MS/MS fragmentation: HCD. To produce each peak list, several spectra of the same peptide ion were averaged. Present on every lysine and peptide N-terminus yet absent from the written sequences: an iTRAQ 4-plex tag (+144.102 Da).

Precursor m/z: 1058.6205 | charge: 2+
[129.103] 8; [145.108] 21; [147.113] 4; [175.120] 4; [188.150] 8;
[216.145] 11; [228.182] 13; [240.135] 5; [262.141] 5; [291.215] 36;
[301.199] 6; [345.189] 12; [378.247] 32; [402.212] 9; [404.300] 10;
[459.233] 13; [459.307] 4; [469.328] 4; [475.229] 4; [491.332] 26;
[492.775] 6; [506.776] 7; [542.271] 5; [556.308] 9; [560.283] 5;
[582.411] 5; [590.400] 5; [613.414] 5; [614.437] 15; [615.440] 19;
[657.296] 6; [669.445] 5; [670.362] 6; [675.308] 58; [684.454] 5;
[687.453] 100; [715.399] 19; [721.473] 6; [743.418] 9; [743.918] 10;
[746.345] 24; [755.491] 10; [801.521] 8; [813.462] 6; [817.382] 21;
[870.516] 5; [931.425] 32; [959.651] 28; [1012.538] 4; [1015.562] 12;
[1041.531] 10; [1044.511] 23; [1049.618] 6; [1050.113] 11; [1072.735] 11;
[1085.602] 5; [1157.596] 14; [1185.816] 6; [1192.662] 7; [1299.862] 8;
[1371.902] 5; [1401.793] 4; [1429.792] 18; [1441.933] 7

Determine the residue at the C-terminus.
Lysine (K)

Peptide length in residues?
It has 17 residues.

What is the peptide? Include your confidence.
AEGGTDAANLLKPVLSK [very high, 99%]

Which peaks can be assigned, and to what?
{"y1": 291.215, "y2": 378.247, "y3": 491.332, "y4": 590.400, "y5": 687.453, "y6": 959.651, "y7": 1072.735, "y8": 1185.816, "y9": 1299.862, "y11": 1441.933, "y11++": 721.473, "b1": 216.145, "b2": 345.189, "b3": 402.212, "b4": 459.233, "b5": 560.283, "b6": 675.308, "b7": 746.345, "b8": 817.382, "b9": 931.425, "b10": 1044.511, "b11": 1157.596, "b12": 1429.792, "b12++": 715.399, "b14++": 813.462, "y5-H2O": 669.445, "b5-H2O": 542.271, "b6-H2O": 657.296, "a1": 188.150, "a12": 1401.793, "prec-H2O++": 1049.618, "prec-NH3++": 1050.113, "internal-KPV": 469.328, "internal-LKPV": 582.411, "internal-NLLK": 613.414, "cleaved tag": 145.108}

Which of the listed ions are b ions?
b1, b2, b3, b4, b5, b6, b7, b8, b9, b10, b11, b12 and b14.

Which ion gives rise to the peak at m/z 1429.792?
m/z 1429.792 is due to b12, that is, the first 12 residues (AEGGTDAANLLK), charge 1+.

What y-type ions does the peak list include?
y1, y2, y3, y4, y5, y6, y7, y8, y9 and y11.